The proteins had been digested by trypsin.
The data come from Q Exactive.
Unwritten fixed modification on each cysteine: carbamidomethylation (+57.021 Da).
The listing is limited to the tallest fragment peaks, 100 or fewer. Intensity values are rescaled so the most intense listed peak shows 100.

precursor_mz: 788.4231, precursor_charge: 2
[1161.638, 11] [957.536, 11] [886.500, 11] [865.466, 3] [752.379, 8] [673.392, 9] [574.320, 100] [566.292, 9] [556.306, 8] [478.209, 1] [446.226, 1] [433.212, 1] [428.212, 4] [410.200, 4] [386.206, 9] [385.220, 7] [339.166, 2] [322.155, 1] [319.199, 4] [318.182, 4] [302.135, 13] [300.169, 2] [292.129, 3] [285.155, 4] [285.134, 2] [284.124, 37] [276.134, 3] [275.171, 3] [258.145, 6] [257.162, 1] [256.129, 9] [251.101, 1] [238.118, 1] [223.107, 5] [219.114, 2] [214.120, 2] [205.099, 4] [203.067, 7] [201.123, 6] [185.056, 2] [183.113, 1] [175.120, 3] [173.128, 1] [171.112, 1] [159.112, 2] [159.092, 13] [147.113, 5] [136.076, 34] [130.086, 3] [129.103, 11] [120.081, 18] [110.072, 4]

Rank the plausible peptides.
DSVLGFAVNVPGTTAK, very high

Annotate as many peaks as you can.
120.081 immonium F, 129.103 y1-H2O+, 130.086 y1-NH3+, 147.113 y1+, 171.112 int(LG), 185.056 b2-H2O+, 201.123 y2-NH3+, 203.067 b2+, 205.099 int(GF), 214.120 int(VN), 219.114 int(FA), 238.118 int(PGT-H2O), 256.129 int(PGT), 276.134 int(GFA), 284.124 b3-H2O+, 285.155 int(AVN), 302.135 b3+, 318.182 int(LGF), 319.199 y3+, 428.212 int(PGTTA), 556.306 y6-H2O+, 574.320 y6+, 673.392 y7+, 886.500 y9+, 957.536 y10+, 1161.638 y12+

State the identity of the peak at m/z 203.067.
m/z 203.067 is due to b2+, that is, the first 2 residues (DS), charge 1+.

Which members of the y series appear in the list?
y1, y3, y6, y7, y9, y10 and y12.

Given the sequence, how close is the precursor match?
Error +0.8 ppm vs. calculated m/z 788.4225.

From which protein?
Hypersensitive-induced response protein 1 (HIR1, Q9FM19), residues 216 to 231; it is shared, with other genes numbering 1.